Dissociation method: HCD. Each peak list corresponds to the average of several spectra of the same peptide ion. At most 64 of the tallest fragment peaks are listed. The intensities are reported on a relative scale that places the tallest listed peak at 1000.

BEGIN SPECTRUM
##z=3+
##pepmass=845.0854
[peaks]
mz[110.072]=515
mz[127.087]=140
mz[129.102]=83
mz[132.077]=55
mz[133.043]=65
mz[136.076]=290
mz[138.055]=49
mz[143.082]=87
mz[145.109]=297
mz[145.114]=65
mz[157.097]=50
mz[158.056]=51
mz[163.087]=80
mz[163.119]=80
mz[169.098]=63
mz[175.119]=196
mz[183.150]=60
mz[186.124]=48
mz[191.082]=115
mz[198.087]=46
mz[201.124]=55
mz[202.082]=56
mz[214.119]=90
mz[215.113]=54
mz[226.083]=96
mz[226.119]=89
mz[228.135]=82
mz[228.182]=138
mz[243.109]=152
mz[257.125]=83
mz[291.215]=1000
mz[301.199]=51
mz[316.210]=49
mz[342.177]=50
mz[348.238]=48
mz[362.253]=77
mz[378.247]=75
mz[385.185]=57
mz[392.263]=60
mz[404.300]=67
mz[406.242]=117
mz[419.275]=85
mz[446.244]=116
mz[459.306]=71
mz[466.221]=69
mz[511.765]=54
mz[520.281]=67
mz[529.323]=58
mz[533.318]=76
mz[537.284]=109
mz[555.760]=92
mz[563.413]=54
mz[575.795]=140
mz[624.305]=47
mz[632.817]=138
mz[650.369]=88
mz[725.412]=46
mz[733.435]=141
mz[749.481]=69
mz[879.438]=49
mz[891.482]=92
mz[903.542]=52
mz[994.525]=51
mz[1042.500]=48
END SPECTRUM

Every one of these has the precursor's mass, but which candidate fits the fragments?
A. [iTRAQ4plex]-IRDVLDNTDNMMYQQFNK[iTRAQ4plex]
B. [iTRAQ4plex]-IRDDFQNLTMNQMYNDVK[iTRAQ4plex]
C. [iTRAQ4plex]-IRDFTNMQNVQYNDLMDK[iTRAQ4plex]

C.

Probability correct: 0.99
Peak identities: imm(Y) 136.076; whole tag 145.109; y_1 291.215; QNV internal 342.177; y_2 406.242; b_6(2+) 446.244; b_7(2+) 511.765; b_3 529.323; y_3 537.284; b_8(2+) 575.795; b_9-NH3(2+) 624.305; b_9(2+) 632.817; y_4 650.369; y_6 879.438; b_6 891.482; y_7 1042.500